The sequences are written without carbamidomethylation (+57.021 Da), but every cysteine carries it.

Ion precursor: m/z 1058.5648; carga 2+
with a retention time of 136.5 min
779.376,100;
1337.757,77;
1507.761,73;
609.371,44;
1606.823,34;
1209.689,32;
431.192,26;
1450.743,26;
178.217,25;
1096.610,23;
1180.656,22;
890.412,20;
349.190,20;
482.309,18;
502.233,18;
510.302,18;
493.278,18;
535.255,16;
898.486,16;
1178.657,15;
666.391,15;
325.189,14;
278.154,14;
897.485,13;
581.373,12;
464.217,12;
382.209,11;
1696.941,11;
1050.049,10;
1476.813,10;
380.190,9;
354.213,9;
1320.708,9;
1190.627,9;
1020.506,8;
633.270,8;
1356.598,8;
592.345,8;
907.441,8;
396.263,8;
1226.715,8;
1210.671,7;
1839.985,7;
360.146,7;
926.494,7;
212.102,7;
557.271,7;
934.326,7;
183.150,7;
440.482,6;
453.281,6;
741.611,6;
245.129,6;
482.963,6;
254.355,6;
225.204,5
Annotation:
y2 278.154
y3 349.190
y4 464.217
y5 535.255
y7 779.376
y8 907.441
y9 1020.506
y11 1190.627
y13 1450.743
y14 1507.761
y15 1606.823
b5 510.302
b6 609.371
b7 666.391
b9 926.494
b11 1096.610
b12 1209.689
b13 1337.757
y8-NH3 890.412
b5-NH3 493.278
b6-NH3 592.345
b13-NH3 1320.708
a5 482.309
a6 581.373
precursor-NH3 2+ 1050.049
PN internal 212.102
PF internal 245.129
PFAD internal 431.192
PFADAM internal 633.270
Candidate peptides:
1. K(+14.02)GPNVVGPYGLLQPFADAMK (leaning, 80%)
Neutral mass: 2115.115 Da

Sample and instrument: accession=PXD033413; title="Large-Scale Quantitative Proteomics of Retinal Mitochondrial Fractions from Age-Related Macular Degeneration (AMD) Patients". The specimen is from Homo sapiens. Sample details: material: retinal pigment epithelium, organelle-enriched fraction; clinical group: early AMD (Minnesota Grading System stage 2). The peptides result from digestion with trypsin. Acquisition was done on Orbitrap Fusion Lumos.